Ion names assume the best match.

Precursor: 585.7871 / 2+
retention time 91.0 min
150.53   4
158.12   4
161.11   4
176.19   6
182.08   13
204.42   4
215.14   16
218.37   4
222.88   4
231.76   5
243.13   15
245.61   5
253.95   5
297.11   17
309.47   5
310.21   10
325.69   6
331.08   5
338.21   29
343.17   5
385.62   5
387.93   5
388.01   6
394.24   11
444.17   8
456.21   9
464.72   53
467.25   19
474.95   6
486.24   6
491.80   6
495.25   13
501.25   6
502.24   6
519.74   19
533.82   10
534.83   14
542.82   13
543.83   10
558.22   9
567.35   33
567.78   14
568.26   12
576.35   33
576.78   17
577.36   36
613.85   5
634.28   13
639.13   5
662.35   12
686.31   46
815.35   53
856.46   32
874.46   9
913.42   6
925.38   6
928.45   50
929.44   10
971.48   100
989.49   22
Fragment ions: 971.48 = b8-H2O, 464.72 = y7++, 815.35 = y6, 928.45 = y7, 686.31 = y5, 856.46 = b7-H2O, 338.21 = b3-H2O, 989.49 = b8, 467.25 = b4-H2O, 297.11 = y2, 576.78 = precursor-H2O++, 215.14 = a2, 243.13 = b2, 495.25 = b8++, 874.46 = b7, 456.21 = y7-NH3++, 558.22 = y4, 444.17 = y3, 486.24 = b8-H2O++
Candidate peptides:
1) EIIEKNFDY (confidence 99%)
Modified residues: none
Calculated mass: 1169.5605 Da
Mass error: -0.7 ppm
Matched intensity: 57%
Bonds covered: 7 of 8
Source protein: Complex I assembly factor TMEM126B, mitochondrial (TMEM126B, Q8IUX1)
Protein positions: 55-63
Measured neutral mass: 1169.560 Da
Stretches of unproven order: E1-I2

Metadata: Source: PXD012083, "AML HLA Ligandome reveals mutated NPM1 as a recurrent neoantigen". The sample is from Homo sapiens. Sample details: material: peripheral blood mononuclear cells; clinical group: acute myeloid leukemia; extract: HLA-bound peptides (immunoprecipitation). No protease was added before measurement. Peptides were fragmented with CID.